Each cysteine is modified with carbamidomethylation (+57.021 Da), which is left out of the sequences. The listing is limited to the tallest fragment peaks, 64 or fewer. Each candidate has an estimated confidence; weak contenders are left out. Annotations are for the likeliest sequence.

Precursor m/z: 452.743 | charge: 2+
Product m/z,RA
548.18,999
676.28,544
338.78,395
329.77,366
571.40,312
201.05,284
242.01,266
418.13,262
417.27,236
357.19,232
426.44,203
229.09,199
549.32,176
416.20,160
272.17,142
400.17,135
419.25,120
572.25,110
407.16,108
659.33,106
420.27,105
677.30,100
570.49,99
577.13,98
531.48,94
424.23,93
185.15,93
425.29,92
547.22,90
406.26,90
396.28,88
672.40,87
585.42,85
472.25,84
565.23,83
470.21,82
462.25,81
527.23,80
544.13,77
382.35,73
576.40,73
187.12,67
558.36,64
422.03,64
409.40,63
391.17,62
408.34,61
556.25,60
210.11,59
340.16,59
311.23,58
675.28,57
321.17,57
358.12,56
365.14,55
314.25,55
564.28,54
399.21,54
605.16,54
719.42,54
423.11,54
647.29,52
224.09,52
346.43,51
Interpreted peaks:
m/z 185.15: y1
m/z 201.05: a2
m/z 229.09: b2
m/z 272.17: y2
m/z 329.77: y5-H2O++
m/z 338.78: y5++
m/z 340.16: b3-NH3
m/z 357.19: b3
m/z 358.12: b3 M+1
m/z 418.13: y3-NH3
m/z 470.21: b4
m/z 548.18: y4
m/z 549.32: y4 M+1
m/z 659.33: y5-NH3
m/z 676.28: y5
m/z 677.30: y5 M+1
Candidate peptides:
- DLQIYSR[Label:13C(6)15N(4)] - 0.98
Modified residues: a heavy SILAC label on R7 | Elemental formula: C33[13C]6H63N7[15N]4O13 | Matched intensity: 48% | Bonds covered: 5 of 6 | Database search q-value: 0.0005 | Protein: Unconventional myosin-Ic (MYO1C, O00159) | Location: 92-98 | Taxon: Homo sapiens | Observed mass: 903.471 Da

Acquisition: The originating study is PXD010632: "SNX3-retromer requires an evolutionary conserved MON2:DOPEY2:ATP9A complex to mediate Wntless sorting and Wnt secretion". The biological source of the sample is Homo sapiens. Experimental condition: strain: RPE-1; material: cell lysate; extract: GFP nanotrap immunoprecipitation; silac channels: GFP (light), GFP-SNX3 (medium), GFP-SNX12 (heavy). Protease: trypsin. For these measurements the instrument was LTQ Orbitrap Velos and fragmentation was done by CID. Fragment masses are of low resolution, good to about 0.5 m/z.